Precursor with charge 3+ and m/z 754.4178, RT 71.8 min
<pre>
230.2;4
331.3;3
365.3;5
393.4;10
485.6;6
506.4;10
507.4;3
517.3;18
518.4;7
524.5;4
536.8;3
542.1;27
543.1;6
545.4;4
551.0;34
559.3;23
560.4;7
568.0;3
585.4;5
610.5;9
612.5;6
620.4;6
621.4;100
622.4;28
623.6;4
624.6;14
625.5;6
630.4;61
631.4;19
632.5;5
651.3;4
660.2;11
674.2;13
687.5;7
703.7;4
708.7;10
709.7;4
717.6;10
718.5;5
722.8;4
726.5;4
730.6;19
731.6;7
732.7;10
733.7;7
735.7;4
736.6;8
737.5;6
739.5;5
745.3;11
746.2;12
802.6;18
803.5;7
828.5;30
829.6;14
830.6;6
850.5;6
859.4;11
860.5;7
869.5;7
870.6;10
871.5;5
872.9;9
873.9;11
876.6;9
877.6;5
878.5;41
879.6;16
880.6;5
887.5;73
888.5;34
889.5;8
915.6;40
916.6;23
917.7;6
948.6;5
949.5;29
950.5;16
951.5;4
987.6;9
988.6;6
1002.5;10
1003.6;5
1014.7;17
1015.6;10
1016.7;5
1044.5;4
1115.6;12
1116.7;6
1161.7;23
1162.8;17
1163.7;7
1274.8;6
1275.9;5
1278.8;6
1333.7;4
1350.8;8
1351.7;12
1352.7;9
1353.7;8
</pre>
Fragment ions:
* 517.3 = y_4
* 828.5 = y_7
* 915.6 = y_8
* 1014.7 = y_9
* 1161.7 = y_10
* 1274.8 = y_11
* 621.4 = y_15+++
* 630.4 = b_7
* 551.0 = b_9++
* 624.6 = b_10++
* 674.2 = b_11++
* 717.6 = b_12++
* 872.9 = b_15++
* 518.4 = y_4 isotope
* 631.4 = b_7 isotope
* 829.6 = y_7 isotope
* 916.6 = y_8 isotope
* 1015.6 = y_9 isotope
* 1162.8 = y_10 isotope
* 1275.9 = y_11 isotope
Suggested sequence: TGEIGDGK[TMT6plex]IFVSPVDQTIR
Probability: 99%
Chemical formula: C97[13C]4H166N25[15N]O32
Theoretical neutral mass: 2260.2266 Da
Precursor mass error: +2.2 ppm
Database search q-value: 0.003
Species: Synechococcus elongatus
Order not fixed by the main ion series: T1-I4, G5-G7, P13-D15, Q16-R19

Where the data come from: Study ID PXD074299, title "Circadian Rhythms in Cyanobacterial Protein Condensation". organism=Synechococcus elongatus PCC 7942 = FACHB-805. Conditions of this sample: strain: PCC 7942; time: dawn; extract: insoluble pellet fraction. The proteins were cleaved with trypsin. The measurements used Orbitrap Fusion Lumos as the mass spectrometer and CID for fragmentation. Fragment masses are of low resolution, good to about 0.5 m/z.